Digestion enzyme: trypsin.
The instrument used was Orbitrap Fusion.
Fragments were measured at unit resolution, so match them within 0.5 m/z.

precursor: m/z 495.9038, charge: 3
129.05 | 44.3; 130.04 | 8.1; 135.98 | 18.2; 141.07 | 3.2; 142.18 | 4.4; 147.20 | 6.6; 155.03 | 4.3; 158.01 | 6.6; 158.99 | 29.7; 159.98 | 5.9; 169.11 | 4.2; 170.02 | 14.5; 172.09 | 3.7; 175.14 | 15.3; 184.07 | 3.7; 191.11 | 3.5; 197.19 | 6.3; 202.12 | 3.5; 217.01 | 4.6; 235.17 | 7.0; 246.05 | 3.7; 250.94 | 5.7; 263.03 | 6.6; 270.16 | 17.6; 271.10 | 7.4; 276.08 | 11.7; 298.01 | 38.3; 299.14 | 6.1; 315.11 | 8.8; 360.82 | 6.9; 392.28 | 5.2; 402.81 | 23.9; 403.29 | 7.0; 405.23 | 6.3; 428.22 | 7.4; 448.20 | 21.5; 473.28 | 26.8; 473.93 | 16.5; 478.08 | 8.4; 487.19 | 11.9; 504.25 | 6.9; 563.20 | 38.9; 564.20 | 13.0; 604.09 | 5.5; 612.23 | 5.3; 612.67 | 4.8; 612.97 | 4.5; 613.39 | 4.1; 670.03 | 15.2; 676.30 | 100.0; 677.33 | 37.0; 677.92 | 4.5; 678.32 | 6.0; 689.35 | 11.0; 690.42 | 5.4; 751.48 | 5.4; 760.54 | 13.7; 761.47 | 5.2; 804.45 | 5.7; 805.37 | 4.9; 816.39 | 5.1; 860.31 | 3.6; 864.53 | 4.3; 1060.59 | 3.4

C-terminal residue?
R, that is, arginine.

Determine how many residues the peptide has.
It contains 12 residues.

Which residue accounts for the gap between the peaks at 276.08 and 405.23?
Difference 129.15, in line with glutamate (E) (residue mass 129.04).

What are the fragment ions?
135.98 -> Imm-Y | 175.14 -> y1 | 235.17 -> a2 | 263.03 -> b2 | 276.08 -> y2 | 405.23 -> y3 | 473.28 -> y8++ | 487.19 -> y4-NH3 | 504.25 -> y4 | 612.23 -> y10++ | 670.03 -> y11++ | 689.35 -> y6 | 690.42 -> y6 13C | 760.54 -> y7 | 761.47 -> y7 13C | 1060.59 -> y9

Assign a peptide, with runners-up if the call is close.
1) FDYDK[Carbamidomethyl]AGQVETR 90%

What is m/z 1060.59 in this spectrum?
The annotation at m/z 1060.59 is y9, which stands for the last 9 residues (DKAGQVETR), charge 1+.